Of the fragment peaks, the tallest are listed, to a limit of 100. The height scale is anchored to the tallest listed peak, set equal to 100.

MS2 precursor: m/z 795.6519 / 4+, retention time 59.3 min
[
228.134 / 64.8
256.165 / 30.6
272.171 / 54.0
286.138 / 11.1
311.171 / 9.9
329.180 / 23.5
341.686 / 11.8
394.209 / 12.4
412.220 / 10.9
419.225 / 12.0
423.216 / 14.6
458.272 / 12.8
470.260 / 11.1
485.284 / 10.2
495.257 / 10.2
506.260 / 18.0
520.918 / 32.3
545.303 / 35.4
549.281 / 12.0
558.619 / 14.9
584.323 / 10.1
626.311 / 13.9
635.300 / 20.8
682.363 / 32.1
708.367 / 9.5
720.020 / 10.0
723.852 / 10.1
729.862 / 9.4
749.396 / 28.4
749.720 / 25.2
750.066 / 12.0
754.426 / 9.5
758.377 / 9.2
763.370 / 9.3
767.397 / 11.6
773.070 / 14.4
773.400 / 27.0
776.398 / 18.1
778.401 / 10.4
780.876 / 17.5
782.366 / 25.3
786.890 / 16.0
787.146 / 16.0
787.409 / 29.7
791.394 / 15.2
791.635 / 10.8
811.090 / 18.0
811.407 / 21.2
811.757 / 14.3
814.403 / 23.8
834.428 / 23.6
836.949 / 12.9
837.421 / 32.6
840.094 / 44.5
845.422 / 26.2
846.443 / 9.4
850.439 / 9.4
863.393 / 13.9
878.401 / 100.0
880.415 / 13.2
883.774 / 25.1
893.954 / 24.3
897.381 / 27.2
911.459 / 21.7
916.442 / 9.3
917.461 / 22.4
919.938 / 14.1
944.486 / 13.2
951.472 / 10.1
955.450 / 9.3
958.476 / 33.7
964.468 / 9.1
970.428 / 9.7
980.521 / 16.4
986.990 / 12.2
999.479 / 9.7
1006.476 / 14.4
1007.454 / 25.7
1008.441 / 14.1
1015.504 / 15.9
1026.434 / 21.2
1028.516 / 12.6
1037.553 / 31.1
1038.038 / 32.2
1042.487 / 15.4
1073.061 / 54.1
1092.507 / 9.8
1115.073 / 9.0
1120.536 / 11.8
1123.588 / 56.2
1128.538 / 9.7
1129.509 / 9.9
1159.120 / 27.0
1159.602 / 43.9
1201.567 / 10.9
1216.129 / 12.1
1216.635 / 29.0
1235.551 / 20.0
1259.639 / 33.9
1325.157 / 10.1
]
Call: LNTTTMSNATANSSIRPIFGGTVYHSPVSR (high, 99%)
PTMs: none; Formula: C136H219N41O45S; Calculated mass: 3178.5829 Da; Share of listed intensity explained: 39%; Source protein: Protein regulator of cytokinesis 1 (PRC1, O43663); Residues: 488-517; Species: Homo sapiens; Precursor neutral mass: 3178.578 Da
Fragment ions: 458.27 y4, 545.30 y5 +S, 682.36 y6 +H, 341.69 y6²⁺, 845.42 y7 +Y, 423.22 y7²⁺, 944.49 y8 +V, 506.26 y14³⁺, 836.95 y15²⁺ +R, 980.52 y18²⁺ +SSI, 1037.55 y19²⁺ +N, 1073.06 y20²⁺ +A, 1123.59 y21²⁺ +T, 749.40 y21³⁺, 1159.12 y22²⁺ +A, 773.07 y22³⁺, 1216.13 y23²⁺ +N, 811.09 y23³⁺, 1259.64 y24²⁺ +S, 840.09 y24³⁺, 1325.16 y25²⁺ +M, 883.77 y25³⁺, 917.46 y26³⁺ +T, 228.13 b2 +LN, 329.18 b3 +T, 863.39 b8, 1028.52 y9-NH3, 1115.07 y21-NH3²⁺, 311.17 b3-H2O, 412.22 b4-H2O, 791.39 precursor-NH3⁴⁺, 773.40 y22³⁺ isotope, 1216.64 y23²⁺ isotope

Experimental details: This one is from Homo sapiens. The sample: strain: HEK293; material: cell lysate; extract: GFP-Trap affinity pull-down. Enzymatic digestion was performed using trypsin. Instrument: Q Exactive HF-X, HCD.